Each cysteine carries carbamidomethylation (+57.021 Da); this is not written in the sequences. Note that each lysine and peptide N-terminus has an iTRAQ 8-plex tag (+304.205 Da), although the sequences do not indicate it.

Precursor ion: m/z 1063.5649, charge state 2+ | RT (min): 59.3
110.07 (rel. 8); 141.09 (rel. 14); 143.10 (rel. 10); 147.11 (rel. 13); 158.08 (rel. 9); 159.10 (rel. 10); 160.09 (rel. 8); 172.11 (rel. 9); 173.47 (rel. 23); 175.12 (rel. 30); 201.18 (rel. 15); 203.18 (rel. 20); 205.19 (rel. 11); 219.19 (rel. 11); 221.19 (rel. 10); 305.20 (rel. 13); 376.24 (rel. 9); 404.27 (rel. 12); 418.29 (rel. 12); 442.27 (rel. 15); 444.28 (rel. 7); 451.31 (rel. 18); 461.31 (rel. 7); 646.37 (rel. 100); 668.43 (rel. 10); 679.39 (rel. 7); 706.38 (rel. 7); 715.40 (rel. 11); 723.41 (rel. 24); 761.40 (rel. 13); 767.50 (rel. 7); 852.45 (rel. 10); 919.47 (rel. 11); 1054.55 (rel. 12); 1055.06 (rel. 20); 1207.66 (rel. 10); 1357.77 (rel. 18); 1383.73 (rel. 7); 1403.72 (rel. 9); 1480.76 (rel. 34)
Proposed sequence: RFDEILEASDGIMVAR (0.90)
Elemental formula: C85[13C]7H152N25[15N]O29S
Precursor error: +0.4 ppm
Bonds covered: 7 of 15
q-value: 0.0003
Protein: Pyruvate kinase (PKM, A0A0B8S031)
Position in protein: 279-294
Protein's organism: Sus scrofa
Order not shown by the fragments: F2-D3, I5-E7, A8-S9, G11-A15
Assignments: y6 = 646.37, b10 = 1480.76, y1 = 175.12, b3 = 723.41, precursor-17^2+ = 1055.06, y7 = 761.40, precursor-18^2+ = 1054.55, y9 = 919.47, b7 = 1207.66, b4 = 852.45, y13 = 1403.72, b3-17 = 706.38, b1 = 461.31

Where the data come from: Biological source: Sus scrofa domesticus. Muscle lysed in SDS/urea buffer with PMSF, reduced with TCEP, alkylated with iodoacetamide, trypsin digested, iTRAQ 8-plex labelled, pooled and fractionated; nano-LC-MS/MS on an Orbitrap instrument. The sample: run type: fraction series; strain: Duroc x Landrace x Large White crossbred; material: longissimus dorsi skeletal muscle; multiplexed diets: control (1.31% lysine), lysine deficiency (0.83% lysine), lysine rescue, pooled reference; fraction: 8. Peptides were produced with trypsin as the protease. Note that the data were acquired on Orbitrap Fusion with HCD fragmentation.